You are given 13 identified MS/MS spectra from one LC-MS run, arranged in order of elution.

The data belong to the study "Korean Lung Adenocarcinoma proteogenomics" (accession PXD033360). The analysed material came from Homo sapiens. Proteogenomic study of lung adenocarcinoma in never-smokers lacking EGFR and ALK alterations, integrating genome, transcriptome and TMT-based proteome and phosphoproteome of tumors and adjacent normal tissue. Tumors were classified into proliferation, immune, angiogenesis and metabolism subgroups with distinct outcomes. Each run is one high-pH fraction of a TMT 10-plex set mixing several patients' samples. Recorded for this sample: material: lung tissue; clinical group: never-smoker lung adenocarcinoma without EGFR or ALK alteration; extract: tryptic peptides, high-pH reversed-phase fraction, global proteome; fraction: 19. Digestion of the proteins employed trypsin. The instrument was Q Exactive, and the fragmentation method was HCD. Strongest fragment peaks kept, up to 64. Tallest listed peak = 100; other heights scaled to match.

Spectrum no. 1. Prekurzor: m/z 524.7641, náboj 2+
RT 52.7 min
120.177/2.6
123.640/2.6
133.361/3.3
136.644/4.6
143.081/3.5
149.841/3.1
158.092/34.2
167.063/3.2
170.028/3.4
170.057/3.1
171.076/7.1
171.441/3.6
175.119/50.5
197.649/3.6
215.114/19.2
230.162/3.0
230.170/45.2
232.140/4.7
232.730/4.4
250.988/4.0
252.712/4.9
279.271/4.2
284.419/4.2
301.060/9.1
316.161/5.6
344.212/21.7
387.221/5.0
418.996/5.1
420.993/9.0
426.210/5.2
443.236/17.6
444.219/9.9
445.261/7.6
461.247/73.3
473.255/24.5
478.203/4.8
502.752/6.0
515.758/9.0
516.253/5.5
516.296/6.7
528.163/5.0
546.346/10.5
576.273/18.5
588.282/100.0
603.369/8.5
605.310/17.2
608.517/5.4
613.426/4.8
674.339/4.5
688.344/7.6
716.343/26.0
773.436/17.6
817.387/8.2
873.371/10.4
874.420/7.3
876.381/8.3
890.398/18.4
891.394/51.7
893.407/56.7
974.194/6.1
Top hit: [+229.1629]-NEDQTGR [0.99]
Calculated mass: 1047.5148 Da | Share of listed intensity explained: 58% | Organism: Homo sapiens | Residues the ladder does not order: none
Assigned peaks: 158.092 is y1-NH3, 175.119 is y1, 215.114 is y2-NH3, 230.170 is tag ion, 232.140 is y2, 316.161 is y3-NH3, 344.212 is b1, 443.236 is y4-H2O, 444.219 is y4-NH3, 445.261 is a2, 461.247 is y4, 473.255 is b2, 515.758 is parent-H2O 2+, 516.253 is parent-NH3 2+, 576.273 is y5, 588.282 is b3, 688.344 is a4, 716.343 is b4, 817.387 is b5

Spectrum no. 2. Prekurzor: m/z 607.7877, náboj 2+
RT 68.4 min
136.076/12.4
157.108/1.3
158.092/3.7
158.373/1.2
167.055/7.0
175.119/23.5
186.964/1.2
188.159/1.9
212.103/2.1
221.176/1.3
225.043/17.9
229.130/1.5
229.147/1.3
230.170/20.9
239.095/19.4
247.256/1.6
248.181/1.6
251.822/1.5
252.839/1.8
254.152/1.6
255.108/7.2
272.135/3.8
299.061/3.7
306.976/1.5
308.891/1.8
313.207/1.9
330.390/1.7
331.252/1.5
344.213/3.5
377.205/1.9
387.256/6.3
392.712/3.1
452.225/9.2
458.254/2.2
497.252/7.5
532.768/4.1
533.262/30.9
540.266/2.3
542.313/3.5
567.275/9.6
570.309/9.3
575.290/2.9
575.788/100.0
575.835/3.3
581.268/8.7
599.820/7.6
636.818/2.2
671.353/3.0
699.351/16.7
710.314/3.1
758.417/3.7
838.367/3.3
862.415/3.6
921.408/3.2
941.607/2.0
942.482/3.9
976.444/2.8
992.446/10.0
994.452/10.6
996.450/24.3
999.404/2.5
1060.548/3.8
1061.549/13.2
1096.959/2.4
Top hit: [+229.1629]-M[+15.9949]QEEYNR [0.90]
Calculated mass: 1213.5600 Da | Share of listed intensity explained: 46% | Organism: Homo sapiens | Residues the ladder does not order: Y5-N6
Assigned peaks: 136.076 is immonium Y, 157.108 is y1-H2O, 158.092 is y1-NH3, 175.119 is y1, 230.170 is tag ion, 272.135 is y2-NH3, 377.205 is b1, 452.225 is y3, 570.309 is b3-CH4SO, 575.788 is parent-CH4SO 2+, 581.268 is y4, 699.351 is b4-CH4SO, 710.314 is y5, 838.367 is y6, 862.415 is b5-CH4SO

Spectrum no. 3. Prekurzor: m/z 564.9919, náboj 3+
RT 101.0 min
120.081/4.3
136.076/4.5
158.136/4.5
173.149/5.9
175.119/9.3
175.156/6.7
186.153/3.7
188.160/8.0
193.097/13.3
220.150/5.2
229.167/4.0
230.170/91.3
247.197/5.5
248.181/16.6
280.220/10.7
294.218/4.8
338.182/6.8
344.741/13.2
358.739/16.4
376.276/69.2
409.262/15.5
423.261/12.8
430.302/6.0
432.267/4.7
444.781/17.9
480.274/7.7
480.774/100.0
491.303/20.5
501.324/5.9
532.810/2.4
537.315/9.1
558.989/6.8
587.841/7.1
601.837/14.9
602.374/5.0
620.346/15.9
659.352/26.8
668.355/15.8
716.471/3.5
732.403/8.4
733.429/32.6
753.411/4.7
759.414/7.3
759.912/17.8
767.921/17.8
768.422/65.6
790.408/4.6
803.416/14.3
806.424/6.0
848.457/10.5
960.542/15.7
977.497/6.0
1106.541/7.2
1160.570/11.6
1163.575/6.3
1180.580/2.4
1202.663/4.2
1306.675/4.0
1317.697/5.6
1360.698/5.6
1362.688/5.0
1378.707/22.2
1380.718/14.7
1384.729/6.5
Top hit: [+229.1629]-K[+229.1629]EEDLEDK[+229.1629] [0.99]
Calculated mass: 1691.9550 Da | Share of listed intensity explained: 52% | Organism: Homo sapiens | Residues the ladder does not order: none
Assigned peaks: 230.170 is tag ion, 294.218 is b1 2+, 358.739 is b2 2+, 376.276 is y1, 423.261 is b3 2+, 480.774 is b4 2+, 491.303 is y2, 537.315 is b5 2+, 558.989 is parent-H2O 3+, 601.837 is b6 2+, 620.346 is y3, 659.352 is b7 2+, 716.471 is b2, 733.429 is y4, 848.457 is y5, 960.542 is b4, 977.497 is y6, 1106.541 is y7, 1202.663 is b6, 1317.697 is b7

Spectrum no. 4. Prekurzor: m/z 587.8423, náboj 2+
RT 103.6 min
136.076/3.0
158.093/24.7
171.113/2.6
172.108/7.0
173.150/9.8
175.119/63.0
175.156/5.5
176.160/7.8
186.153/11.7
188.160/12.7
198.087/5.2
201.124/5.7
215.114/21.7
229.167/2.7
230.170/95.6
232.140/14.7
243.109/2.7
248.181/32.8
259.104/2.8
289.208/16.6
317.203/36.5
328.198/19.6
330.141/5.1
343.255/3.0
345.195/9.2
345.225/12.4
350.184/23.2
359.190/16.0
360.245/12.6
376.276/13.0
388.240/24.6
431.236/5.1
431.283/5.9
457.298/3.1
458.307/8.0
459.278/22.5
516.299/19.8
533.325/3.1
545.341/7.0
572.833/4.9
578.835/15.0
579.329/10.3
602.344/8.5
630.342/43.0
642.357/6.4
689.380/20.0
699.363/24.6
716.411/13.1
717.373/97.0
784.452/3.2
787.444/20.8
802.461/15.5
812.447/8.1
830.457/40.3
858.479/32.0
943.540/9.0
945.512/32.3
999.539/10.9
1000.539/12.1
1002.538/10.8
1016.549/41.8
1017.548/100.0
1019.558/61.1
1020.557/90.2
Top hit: [+229.1629]-SAAGNSILGR [0.99]
Calculated mass: 1173.6669 Da | Share of listed intensity explained: 59% | Organism: Homo sapiens | Residues the ladder does not order: none
Assigned peaks: 158.093 is y1-NH3, 171.113 is int LG, 175.119 is y1, 201.124 is int SI, 215.114 is y2-NH3, 230.170 is tag ion, 232.140 is y2, 243.109 is int AGN, 259.104 is int GNS, 289.208 is a1, 317.203 is b1, 328.198 is y3-NH3, 330.141 is int AGNS, 345.225 is y3, 360.245 is a2, 388.240 is b2, 431.283 is a3, 458.307 is y4, 459.278 is b3, 516.299 is b4, 545.341 is y5, 578.835 is parent-H2O 2+, 579.329 is parent-NH3 2+, 602.344 is a5, 630.342 is b5, 642.357 is y6-NH3, 689.380 is a6, 699.363 is b6-H2O, 716.411 is y7, 717.373 is b6, 787.444 is y8, 802.461 is a7, 812.447 is b7-H2O, 830.457 is b7, 858.479 is y9, 943.540 is b8

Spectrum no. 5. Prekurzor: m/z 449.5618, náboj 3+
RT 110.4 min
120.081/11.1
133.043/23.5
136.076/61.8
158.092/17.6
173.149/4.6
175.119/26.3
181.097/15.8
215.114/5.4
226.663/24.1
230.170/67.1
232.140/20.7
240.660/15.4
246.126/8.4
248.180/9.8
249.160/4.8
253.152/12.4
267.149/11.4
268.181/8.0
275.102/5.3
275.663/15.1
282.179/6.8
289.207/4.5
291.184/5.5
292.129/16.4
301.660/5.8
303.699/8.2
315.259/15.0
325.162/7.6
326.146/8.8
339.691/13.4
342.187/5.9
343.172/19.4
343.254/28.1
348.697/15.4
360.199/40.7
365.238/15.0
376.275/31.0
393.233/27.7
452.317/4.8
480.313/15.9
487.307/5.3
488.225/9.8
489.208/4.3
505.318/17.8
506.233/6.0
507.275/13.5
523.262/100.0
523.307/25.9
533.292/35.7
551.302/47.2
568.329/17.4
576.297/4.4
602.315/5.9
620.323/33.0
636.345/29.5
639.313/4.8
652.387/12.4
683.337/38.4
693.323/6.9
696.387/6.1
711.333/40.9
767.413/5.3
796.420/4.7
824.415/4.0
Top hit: [+229.1629]-YGTC[+57.0215]IYQGR [0.99]
Calculated mass: 1345.6652 Da | Share of listed intensity explained: 60% | Residues the ladder does not order: G2-T3
Assigned peaks: 133.043 is immonium C(cam), 136.076 is immonium Y, 158.092 is y1-NH3, 175.119 is y1, 215.114 is y2-NH3, 230.170 is tag ion, 232.140 is y2, 292.129 is int YQ, 342.187 is y3-H2O, 343.172 is y3-NH3, 360.199 is y3, 365.238 is a1, 393.233 is b1, 506.233 is y4-NH3, 523.262 is y4, 523.307 is a3, 533.292 is b3-H2O, 551.302 is b3, 636.345 is y5, 683.337 is a4, 693.323 is b4-H2O, 711.333 is b4, 796.420 is a5, 824.415 is b5

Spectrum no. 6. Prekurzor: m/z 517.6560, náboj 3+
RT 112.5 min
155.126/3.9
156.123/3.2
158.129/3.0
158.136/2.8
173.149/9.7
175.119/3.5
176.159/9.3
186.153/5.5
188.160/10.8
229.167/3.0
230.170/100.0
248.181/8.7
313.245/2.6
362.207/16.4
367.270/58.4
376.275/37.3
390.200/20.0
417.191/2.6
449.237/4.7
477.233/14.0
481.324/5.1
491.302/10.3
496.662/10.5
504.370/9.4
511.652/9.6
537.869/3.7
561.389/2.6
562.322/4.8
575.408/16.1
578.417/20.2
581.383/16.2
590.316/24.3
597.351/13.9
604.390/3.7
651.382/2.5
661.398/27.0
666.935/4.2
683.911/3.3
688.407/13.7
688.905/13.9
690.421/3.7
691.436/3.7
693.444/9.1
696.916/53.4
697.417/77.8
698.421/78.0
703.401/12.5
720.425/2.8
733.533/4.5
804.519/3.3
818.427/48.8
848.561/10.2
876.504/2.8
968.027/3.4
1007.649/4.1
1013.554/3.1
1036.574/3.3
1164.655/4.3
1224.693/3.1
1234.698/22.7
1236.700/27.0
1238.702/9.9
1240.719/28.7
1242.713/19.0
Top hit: [+229.1629]-C[+57.0215]SLIDK[+229.1629]K[+229.1629] [0.99]
Calculated mass: 1549.9470 Da | Share of listed intensity explained: 40% | Organism: Homo sapiens | Residues the ladder does not order: none
Assigned peaks: 230.170 is tag ion, 362.207 is a1, 367.270 is y2 2+, 376.275 is y1, 390.200 is b1, 449.237 is a2, 477.233 is b2, 481.324 is y4 2+, 511.652 is parent-H2O 3+, 537.869 is y5 2+, 562.322 is a3, 581.383 is y6 2+, 590.316 is b3, 703.401 is b4, 733.533 is y2, 818.427 is b5, 848.561 is y3

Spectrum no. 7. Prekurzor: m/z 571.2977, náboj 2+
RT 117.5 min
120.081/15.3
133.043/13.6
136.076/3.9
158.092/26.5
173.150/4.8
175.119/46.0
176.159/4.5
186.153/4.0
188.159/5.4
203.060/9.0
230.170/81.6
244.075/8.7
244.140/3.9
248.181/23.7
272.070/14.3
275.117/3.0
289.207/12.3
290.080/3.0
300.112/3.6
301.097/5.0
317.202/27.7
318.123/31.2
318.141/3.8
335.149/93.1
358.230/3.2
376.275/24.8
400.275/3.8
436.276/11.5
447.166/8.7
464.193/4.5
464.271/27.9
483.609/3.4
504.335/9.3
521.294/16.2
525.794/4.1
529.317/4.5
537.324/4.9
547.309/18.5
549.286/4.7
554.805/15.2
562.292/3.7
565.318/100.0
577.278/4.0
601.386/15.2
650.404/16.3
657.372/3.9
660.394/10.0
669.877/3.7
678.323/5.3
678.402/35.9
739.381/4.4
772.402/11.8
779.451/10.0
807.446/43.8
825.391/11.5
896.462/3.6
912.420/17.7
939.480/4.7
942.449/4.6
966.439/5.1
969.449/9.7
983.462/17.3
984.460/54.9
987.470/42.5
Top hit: [+229.1629]-SFTIEC[+57.0215]R [0.99]
Calculated mass: 1140.5800 Da | Share of listed intensity explained: 65% | Organism: Homo sapiens | Residues the ladder does not order: none
Assigned peaks: 120.081 is immonium F, 133.043 is immonium C(cam), 158.092 is y1-NH3, 175.119 is y1, 230.170 is tag ion, 272.070 is int EC[+57.0215]-H2O, 289.207 is a1, 290.080 is int EC[+57.0215], 317.202 is b1, 318.123 is y2-NH3, 335.149 is y2, 436.276 is a2, 447.166 is y3-NH3, 464.193 is y3, 464.271 is b2, 537.324 is a3, 547.309 is b3-H2O, 562.292 is parent-H2O 2+, 565.318 is b3, 577.278 is y4, 650.404 is a4, 660.394 is b4-H2O, 678.323 is y5, 678.402 is b4, 779.451 is a5, 807.446 is b5, 825.391 is y6

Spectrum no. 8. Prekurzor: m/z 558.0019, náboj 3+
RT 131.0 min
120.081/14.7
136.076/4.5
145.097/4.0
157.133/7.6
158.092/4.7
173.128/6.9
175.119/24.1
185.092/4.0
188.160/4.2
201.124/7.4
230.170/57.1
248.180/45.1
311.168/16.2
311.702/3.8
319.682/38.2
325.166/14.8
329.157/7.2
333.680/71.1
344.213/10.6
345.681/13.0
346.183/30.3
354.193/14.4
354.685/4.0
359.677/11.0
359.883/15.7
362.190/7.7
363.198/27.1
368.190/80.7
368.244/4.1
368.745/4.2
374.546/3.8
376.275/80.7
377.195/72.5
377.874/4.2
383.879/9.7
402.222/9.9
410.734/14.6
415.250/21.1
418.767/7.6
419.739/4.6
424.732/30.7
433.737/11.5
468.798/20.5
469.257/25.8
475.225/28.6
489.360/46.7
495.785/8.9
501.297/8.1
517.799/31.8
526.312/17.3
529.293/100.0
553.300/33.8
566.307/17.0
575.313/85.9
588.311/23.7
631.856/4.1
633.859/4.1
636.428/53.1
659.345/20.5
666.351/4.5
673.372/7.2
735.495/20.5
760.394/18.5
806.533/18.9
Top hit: [+229.1629]-NANHSLAVFIK[+229.1629] [0.99]
Calculated mass: 1670.9874 Da | Share of listed intensity explained: 53% | Organism: Homo sapiens | Residues the ladder does not order: none
Assigned peaks: 120.081 is immonium F, 173.128 is int SL-CO, 201.124 is int SL, 230.170 is tag ion, 325.166 is b4-NH3 2+, 333.680 is b4 2+, 344.213 is b1, 368.190 is b5-H2O 2+, 376.275 is y1, 377.195 is b5 2+, 415.250 is b2, 424.732 is b6-H2O 2+, 433.737 is b6 2+, 469.257 is b7 2+, 489.360 is y2, 501.297 is a3, 529.293 is b3, 636.428 is y3, 666.351 is b4, 735.495 is y4, 806.533 is y5

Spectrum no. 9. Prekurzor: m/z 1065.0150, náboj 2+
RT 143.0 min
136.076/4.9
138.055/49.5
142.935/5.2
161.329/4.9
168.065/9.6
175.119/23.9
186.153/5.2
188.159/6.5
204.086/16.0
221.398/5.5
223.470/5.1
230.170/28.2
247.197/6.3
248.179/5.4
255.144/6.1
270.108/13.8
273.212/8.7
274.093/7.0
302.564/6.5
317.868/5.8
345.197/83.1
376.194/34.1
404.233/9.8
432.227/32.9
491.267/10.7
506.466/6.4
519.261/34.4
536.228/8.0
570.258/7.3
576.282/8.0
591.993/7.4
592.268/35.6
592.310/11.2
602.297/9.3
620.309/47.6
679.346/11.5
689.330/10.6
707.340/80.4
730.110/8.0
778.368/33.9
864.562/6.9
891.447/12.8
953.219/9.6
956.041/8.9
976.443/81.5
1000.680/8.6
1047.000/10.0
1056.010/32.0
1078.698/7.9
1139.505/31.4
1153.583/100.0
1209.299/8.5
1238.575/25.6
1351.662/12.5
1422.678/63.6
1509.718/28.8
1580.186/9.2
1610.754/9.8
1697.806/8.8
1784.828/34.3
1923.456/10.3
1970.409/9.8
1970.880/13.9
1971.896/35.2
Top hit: [+229.1629]-DSSTSPGDYVLSVSENSR [0.99]
Calculated mass: 2128.0123 Da | Share of listed intensity explained: 74% | Organism: Homo sapiens | Residues the ladder does not order: P6-D8, S12-V13, S14-E15, N16-S17
Assigned peaks: 136.076 is immonium Y, 175.119 is y1, 230.170 is tag ion, 270.108 is int PGD, 345.197 is b1, 376.194 is y3, 404.233 is a2, 432.227 is b2, 491.267 is a3, 519.261 is b3, 592.268 is y5, 592.310 is a4, 602.297 is b4-H2O, 620.309 is b4, 679.346 is a5, 689.330 is b5-H2O, 707.340 is b5, 778.368 is y7, 891.447 is y8, 976.443 is b8, 1056.010 is parent-H2O 2+, 1139.505 is b9, 1153.583 is y10, 1238.575 is b10, 1351.662 is b11, 1422.678 is y13, 1509.718 is y14, 1610.754 is y15, 1697.806 is y16, 1784.828 is y17

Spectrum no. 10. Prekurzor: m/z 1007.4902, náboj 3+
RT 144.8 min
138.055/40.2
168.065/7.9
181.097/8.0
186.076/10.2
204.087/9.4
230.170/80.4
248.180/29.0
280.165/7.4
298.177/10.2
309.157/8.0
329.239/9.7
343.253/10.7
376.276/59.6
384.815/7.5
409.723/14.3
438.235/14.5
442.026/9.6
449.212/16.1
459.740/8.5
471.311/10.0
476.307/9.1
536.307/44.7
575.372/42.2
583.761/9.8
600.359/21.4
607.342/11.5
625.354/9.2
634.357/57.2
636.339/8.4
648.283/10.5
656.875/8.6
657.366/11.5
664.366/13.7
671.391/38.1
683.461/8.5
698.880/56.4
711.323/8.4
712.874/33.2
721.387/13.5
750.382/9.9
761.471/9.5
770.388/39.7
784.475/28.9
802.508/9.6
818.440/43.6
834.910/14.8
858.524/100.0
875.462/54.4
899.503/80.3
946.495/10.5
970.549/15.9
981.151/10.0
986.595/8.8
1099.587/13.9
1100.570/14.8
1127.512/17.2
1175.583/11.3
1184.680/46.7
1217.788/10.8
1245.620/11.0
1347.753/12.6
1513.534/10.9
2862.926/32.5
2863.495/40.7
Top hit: [+229.1629]-VFC[+57.0215]NM[+15.9949]ETGETC[+57.0215]VYPTQPSVAQK[+229.1629] [0.99]
Calculated mass: 3019.4495 Da | Share of listed intensity explained: 28% | Organism: Homo sapiens | Residues the ladder does not order: M5-T7, G8-V12, P14-Q16, S18-V19, A20-Q21
Assigned peaks: 230.170 is tag ion, 329.239 is b1, 376.276 is y1, 476.307 is b2, 575.372 is y3, 636.339 is b3, 750.382 is b4, 761.471 is y5, 858.524 is y6, 1127.512 is b7, 1184.680 is y9, 1347.753 is y10

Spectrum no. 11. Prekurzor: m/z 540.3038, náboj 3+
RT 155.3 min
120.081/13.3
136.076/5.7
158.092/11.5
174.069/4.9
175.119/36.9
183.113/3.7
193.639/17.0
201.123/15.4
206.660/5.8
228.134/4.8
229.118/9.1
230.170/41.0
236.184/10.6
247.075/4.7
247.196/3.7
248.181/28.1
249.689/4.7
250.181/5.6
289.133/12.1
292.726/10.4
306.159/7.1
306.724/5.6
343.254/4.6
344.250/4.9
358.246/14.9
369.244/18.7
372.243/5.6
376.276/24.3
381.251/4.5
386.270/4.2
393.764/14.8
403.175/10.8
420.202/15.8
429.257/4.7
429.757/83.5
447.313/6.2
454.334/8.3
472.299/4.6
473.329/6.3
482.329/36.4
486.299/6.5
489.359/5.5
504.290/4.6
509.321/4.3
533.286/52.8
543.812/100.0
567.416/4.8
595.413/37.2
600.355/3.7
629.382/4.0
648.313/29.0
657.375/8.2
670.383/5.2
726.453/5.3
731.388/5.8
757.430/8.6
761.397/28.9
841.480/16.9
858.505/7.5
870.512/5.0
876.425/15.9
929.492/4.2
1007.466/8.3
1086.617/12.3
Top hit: [+229.1629]-RLLMDLDINMR [0.99]
Calculated mass: 1617.8898 Da | Share of listed intensity explained: 72% | Organism: Homo sapiens | Residues the ladder does not order: none
Assigned peaks: 158.092 is y1-NH3, 175.119 is y1, 193.639 is b1 2+, 201.123 is int DL-CO, 228.134 is int IN, 229.118 is int DL, 230.170 is tag ion, 247.075 is int MD, 250.181 is b2 2+, 289.133 is y2-NH3, 306.159 is y2, 306.724 is b3 2+, 372.243 is b4 2+, 386.270 is b1, 403.175 is y3-NH3, 420.202 is y3, 429.757 is b5 2+, 482.329 is b2-NH3, 486.299 is b6 2+, 533.286 is y4, 543.812 is b7 2+, 595.413 is b3-NH3, 600.355 is b8 2+, 648.313 is y5, 657.375 is b9 2+, 726.453 is b4-NH3, 761.397 is y6, 841.480 is b5-NH3, 858.505 is b5, 876.425 is y7, 1007.466 is y8, 1086.617 is b7

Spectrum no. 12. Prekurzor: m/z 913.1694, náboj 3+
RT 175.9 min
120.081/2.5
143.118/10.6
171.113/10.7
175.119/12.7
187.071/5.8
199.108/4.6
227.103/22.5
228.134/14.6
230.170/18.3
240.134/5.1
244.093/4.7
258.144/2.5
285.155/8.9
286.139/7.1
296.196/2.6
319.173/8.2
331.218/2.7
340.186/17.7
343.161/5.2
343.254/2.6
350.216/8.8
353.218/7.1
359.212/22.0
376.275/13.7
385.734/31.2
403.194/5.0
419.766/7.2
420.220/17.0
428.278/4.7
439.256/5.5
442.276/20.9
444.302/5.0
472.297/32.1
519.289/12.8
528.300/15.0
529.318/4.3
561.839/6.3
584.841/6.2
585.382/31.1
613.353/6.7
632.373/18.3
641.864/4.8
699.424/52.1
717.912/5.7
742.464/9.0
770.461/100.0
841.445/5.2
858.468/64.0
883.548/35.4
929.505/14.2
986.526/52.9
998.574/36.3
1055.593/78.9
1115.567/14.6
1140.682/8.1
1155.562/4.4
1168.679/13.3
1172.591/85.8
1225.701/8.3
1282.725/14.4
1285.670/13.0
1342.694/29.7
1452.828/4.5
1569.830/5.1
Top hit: [+229.1629]-EIINAIDGIGGLGIGEGAPEIVTGSR [0.99]
Calculated mass: 2736.4861 Da | Share of listed intensity explained: 86% | Organism: Homo sapiens | Residues the ladder does not order: P19-E20, G24-S25
Assigned peaks: 143.118 is int GI-CO, 171.113 is int GI, 175.119 is y1, 187.071 is int GE, 199.108 is int PE-CO, 227.103 is int PE, 228.134 is int IN, 230.170 is tag ion, 240.134 is int VTG-H2O, 244.093 is int GEG, 258.144 is int VTG, 285.155 is int GIGG, 286.139 is int IDG, 319.173 is y3, 331.218 is a1, 340.186 is int PEI, 343.161 is int DGIG, 359.212 is b1, 403.194 is y4-NH3, 420.220 is y4, 439.256 is int PEIV, 444.302 is a2, 472.297 is b2, 519.289 is y5, 585.382 is b3, 632.373 is y6, 699.424 is b4, 742.464 is a5, 770.461 is b5, 841.445 is y8-NH3, 858.468 is y8, 883.548 is b6, 929.505 is y9, 986.526 is y10, 998.574 is b7, 1055.593 is b8, 1115.567 is y11, 1140.682 is a9, 1155.562 is y12-NH3, 1168.679 is b9, 1172.591 is y12, 1225.701 is b10, 1282.725 is b11, 1285.670 is y13, 1342.694 is y14, 1452.828 is b13, 1569.830 is y17

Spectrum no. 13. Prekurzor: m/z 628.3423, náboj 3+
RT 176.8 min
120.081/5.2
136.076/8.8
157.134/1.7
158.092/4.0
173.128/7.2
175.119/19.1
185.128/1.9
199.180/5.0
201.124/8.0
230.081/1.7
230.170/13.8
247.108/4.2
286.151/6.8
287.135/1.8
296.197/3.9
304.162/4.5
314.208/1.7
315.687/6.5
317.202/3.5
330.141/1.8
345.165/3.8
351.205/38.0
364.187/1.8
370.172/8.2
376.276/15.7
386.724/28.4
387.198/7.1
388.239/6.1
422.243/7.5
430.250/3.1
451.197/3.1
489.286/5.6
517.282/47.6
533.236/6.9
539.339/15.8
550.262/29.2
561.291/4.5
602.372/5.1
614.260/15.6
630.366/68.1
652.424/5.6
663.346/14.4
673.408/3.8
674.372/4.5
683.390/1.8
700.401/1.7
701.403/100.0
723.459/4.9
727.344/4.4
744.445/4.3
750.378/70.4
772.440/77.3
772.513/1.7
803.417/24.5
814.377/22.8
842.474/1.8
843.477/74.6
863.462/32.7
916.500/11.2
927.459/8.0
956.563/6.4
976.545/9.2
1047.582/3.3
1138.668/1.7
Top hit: [+229.1629]-SAELAAALLSIYM[+15.9949]ER [0.99]
Calculated mass: 1882.0073 Da | Share of listed intensity explained: 77% | Organism: Homo sapiens | Residues the ladder does not order: none
Assigned peaks: 136.076 is immonium Y, 157.134 is int LA-CO, 158.092 is y1-NH3, 173.128 is int LS-CO, 175.119 is y1, 185.128 is int LA, 201.124 is int LS, 230.170 is tag ion, 286.151 is y2-H2O, 287.135 is y2-NH3, 296.197 is int LLS-H2O, 304.162 is y2, 314.208 is int LLS, 317.202 is b1, 364.187 is int SIY, 387.198 is y3-CH4SO, 388.239 is b2, 451.197 is y3, 489.286 is a3, 517.282 is b3, 550.262 is y4-CH4SO, 602.372 is a4, 614.260 is y4, 630.366 is b4, 663.346 is y5-CH4SO, 673.408 is a5, 683.390 is b5-H2O, 701.403 is b5, 727.344 is y5, 744.445 is a6, 750.378 is y6-CH4SO, 772.440 is b6, 814.377 is y6, 843.477 is b7, 863.462 is y7-CH4SO, 927.459 is y7, 956.563 is b8, 976.545 is y8-CH4SO, 1047.582 is y9-CH4SO, 1138.668 is b10-H2O